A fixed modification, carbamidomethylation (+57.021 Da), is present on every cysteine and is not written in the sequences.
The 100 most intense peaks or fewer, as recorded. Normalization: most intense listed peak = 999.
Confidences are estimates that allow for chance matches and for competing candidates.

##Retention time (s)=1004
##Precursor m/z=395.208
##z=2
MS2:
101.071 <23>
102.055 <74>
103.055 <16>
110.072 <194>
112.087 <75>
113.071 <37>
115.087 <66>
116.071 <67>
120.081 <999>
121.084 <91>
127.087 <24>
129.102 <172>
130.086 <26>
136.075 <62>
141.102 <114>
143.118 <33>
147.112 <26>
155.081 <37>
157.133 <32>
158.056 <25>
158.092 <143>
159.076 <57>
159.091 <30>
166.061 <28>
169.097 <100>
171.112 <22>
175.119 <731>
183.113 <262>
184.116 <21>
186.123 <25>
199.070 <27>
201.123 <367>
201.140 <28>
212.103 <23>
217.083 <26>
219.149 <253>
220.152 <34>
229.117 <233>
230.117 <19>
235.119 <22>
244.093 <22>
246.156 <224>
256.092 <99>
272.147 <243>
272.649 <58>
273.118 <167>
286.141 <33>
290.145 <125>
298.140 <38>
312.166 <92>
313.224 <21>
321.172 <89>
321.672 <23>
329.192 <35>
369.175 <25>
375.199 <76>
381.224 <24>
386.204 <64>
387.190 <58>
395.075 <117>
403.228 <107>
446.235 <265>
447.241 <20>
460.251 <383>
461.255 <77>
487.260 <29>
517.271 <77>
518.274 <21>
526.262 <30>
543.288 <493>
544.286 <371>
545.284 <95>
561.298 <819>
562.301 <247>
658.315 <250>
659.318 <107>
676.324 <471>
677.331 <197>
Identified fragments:
  175.12 y1 +R
  290.15 y2 +D
  403.23 y3 +I
  460.25 y4 +G
  561.30 y5 +T
  676.32 y6 +D
  229.12 b2 +LD
  387.19 b4 +TG
  158.09 y1-NH3
  273.12 y2-NH3
  543.29 y5-H2O
  272.15 y5-H2O++
  658.32 y6-H2O
  369.18 b4-H2O
  201.12 a2
  386.20 parent-H2O++
  143.12 GI-CO internal
  159.08 TG internal
  171.11 GI internal
  199.07 DT-H2O internal
  217.08 DT internal
  286.14 GID internal
  112.09 Imm-R-NH3
  272.65 y5-H2O++ M+1
  461.26 y4 M+1
  544.29 y5-H2O M+1
  545.28 y5-H2O M+2
  562.30 y5 M+1
  659.32 y6-H2O M+1
  677.33 y6 M+1
Best candidate: LDTGIDR (99%)
Mods: none
Chemical formula: C32H56N10O13
Monoisotopic mass: 788.4028 Da
Explained intensity: 59%
Taxon: Homo sapiens
Observed mass: 788.401 Da
Order not fixed by the main ion series: none

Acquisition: The specimen is from Homo sapiens. The sample: strain: HepG2; material: cells; genotype: FLAG-tagged Fam20C overexpression; extract: anti-FLAG immunoprecipitation, in-gel digest. For digestion, trypsin was used. Instrument: Q Exactive, HCD.